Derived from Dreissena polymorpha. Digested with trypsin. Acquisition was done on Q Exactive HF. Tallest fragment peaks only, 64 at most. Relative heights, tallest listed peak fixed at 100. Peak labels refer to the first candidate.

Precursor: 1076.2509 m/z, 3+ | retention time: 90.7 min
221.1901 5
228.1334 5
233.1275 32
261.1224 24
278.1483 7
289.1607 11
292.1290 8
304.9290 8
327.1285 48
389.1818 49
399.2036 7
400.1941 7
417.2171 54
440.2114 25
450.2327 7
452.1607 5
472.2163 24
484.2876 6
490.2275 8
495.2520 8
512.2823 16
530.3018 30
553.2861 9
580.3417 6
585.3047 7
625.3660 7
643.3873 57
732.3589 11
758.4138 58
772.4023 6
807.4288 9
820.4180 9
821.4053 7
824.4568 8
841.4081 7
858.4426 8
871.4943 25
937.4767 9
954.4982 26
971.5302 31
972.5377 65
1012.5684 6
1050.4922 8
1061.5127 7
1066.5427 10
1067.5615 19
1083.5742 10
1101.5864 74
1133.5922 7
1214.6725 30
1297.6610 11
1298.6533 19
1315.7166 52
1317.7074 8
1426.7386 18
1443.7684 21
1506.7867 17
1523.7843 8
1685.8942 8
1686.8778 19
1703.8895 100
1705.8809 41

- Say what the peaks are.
    289.1607 y2
  417.2171 y3
  530.3018 y4
  643.3873 y5
  758.4138 y6
  871.4943 y7
  972.5377 y8
  1101.5864 y9
  1214.6725 y10
  1315.7166 y11
  1443.7684 y12
  1703.8895 y14
  399.2036 b4
  512.2823 b5
  625.3660 b6
  824.4568 b8
  971.5302 b9
  1297.6610 b12
  400.1941 y3-17
  1083.5742 y9-18
  1426.7386 y12-17
  1685.8942 y14-18
  1686.8778 y14-17
  495.2520 b5-17
  807.4288 b8-17
  954.4982 b9-17
  1506.7867 b14-17
  484.2876 a5
  228.1334 internal NL
  233.1275 internal PY-28
  261.1224 internal PY
  292.1290 internal YQ
  327.1285 internal PND
  389.1818 internal PYQ
  440.2114 internal PNDL
  490.2275 internal PYQT
  732.3589 internal PYQTLE

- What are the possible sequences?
  1. LGNNLIQAFPNDLLPYQTLETLDLIQNR (confidence 0.90)

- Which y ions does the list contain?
  y2, y3, y4, y5, y6, y7, y8, y9, y10, y11, y12 and y14.

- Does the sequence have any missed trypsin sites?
  Missed sites: 0.